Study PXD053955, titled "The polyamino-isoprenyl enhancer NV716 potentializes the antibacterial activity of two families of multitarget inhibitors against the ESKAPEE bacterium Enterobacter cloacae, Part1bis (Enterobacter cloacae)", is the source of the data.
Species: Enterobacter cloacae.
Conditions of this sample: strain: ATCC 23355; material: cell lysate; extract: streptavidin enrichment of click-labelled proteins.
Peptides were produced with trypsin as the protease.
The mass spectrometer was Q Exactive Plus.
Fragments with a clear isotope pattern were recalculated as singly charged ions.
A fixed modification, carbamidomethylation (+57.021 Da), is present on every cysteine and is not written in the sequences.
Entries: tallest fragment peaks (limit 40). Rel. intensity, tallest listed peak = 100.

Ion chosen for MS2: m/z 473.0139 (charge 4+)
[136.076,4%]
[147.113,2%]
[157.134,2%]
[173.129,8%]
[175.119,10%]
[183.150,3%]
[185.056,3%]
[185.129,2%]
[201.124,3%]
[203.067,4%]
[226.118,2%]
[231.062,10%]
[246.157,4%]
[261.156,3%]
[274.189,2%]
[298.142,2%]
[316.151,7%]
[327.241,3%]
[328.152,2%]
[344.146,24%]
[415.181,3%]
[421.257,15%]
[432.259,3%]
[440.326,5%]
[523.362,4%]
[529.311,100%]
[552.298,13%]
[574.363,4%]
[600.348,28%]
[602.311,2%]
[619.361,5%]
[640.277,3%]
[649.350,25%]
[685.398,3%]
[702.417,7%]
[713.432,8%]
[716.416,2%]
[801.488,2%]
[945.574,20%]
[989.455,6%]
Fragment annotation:
- y1 +R, 175.119
- y2 +V, 274.189
- y3 +F, 421.257
- y4 +M, 552.298
- y5 +P, 649.350
- b3 +KVV, 327.241
- b4 +L, 440.326
- b5-H2O, 523.362
Assignment: KVVLTGPSKDNTPMFVR
Certainty: highly likely, 90%
Close rivals: none
Matched intensity: 22%
Backbone bonds with an ion: 7 of 16
Neutral mass: 1888.026 Da
Order taken from the database: K1-V3, T5-T12